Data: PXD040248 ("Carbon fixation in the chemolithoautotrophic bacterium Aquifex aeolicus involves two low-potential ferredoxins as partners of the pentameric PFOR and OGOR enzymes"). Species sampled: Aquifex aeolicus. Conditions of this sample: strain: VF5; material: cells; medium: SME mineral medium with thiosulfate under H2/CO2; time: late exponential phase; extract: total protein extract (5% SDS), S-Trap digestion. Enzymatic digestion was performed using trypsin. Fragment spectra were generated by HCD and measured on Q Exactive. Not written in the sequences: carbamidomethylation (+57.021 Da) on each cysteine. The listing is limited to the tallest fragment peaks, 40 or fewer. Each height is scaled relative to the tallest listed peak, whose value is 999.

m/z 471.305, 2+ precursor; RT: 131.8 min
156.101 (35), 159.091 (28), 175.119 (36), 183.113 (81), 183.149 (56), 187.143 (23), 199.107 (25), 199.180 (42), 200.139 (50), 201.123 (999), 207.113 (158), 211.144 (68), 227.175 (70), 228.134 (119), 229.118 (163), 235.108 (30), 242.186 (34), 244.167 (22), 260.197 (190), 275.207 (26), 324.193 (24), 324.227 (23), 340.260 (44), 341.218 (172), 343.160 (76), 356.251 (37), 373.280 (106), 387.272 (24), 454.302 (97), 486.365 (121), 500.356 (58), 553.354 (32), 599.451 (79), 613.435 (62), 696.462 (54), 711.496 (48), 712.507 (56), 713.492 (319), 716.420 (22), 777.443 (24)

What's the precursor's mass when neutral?
940.595 Da [(m/z − 1.00728) × 2].

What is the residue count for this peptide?
8 residues in total.

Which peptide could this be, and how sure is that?
DLNILLLK [99%]

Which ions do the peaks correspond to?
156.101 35 ?
159.091 28 ?
175.119 36 ?
183.113 81 ?
183.149 56 ?
187.143 23 ?
199.107 25 ?
199.180 42 IL-CO internal
200.139 50 LN-CO internal
201.123 999 a2
207.113 158 ?
211.144 68 ?
227.175 70 IL internal
228.134 119 LN internal
229.118 163 b2
235.108 30 ?
242.186 34 y2-H2O
244.167 22 ?
260.197 190 y2
275.207 26 ?
324.193 24 ?
324.227 23 ?
340.260 44 ILL internal
341.218 172 LNI internal
343.160 76 b3
356.251 37 y3-NH3
373.280 106 y3
387.272 24 ?
454.302 97 LNIL internal
486.365 121 y4
500.356 58 ?
553.354 32 ?
599.451 79 y5
613.435 62 ?
696.462 54 y6-NH3
711.496 48 ?
712.507 56 ?
713.492 319 y6
716.420 22 ?
777.443 24 ?

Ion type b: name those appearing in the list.
b2 and b3.

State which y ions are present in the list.
y2, y3, y4, y5 and y6.

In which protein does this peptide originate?
Tetraacyldisaccharide 4'-kinase (lpxK, O67572), residues 149 to 156.

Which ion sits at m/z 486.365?
It is y4 at m/z 486.365: the last 4 residues (LLLK), charge 1+.